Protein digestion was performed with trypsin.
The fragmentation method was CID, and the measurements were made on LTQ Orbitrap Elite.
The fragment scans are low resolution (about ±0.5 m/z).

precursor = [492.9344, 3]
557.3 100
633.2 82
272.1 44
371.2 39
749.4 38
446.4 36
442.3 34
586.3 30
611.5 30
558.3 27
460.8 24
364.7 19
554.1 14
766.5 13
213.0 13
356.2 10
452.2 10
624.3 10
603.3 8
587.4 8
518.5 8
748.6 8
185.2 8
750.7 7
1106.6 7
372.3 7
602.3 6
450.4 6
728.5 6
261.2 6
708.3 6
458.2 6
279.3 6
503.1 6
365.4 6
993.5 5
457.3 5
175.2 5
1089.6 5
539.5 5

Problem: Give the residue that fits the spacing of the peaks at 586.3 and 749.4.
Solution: The residue mass of tyrosine (Y) is 163.1, which matches the gap of 163.1.

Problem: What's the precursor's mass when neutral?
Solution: 1475.781 Da, where the mass equals 3 times (m/z − 1.00728).

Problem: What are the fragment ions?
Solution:
ion	m/z
y(1)+ +R	175.2
y(2)+ +P	272.1
y(3)+ +V	371.2
y(4)+ +A	442.3
y(5)+ +D	557.3
y(5)++	279.3
y(6)+ +K(+43.01)	728.5
y(6)++	364.7
y(7)++ +Y	446.4
y(10)++ +MEL	633.2
b(2)+ +IV	213.0
b(5)+ +MEL	586.3
b(6)+ +Y	749.4
b(7)++ +K(+43.01)	460.8
b(8)++ +D	518.5
b(9)+ +A	1106.6
b(9)++	554.1
b(10)++ +V	603.3
b(9)-NH3+	1089.6
a(2)+	185.2
b(7)-NH3++ or b(7)-H2O++	452.2
y(10)-NH3++ or y(10)-H2O++	624.3
y(3)+ isotope	372.3
y(5)+ isotope	558.3
b(5)+ isotope	587.4

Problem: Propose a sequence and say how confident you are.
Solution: IVMELYK(+43.01)DAVPR (probable, 90%)

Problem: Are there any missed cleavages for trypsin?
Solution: Count: 0.

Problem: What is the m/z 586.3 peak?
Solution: That peak, m/z 586.3, is b(5)+: the first 5 residues (IVMEL), charge 1+.

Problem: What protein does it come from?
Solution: Peptidyl-prolyl cis-trans isomerase (LOC123131889, Q93W25, Triticum aestivum), residues 20 to 31 (not unique: other genes encoding it, 2).

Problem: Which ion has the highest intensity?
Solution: The ion observed at m/z 557.3 is y(5)+. It represents the last 5 residues (DAVPR), charge 1+.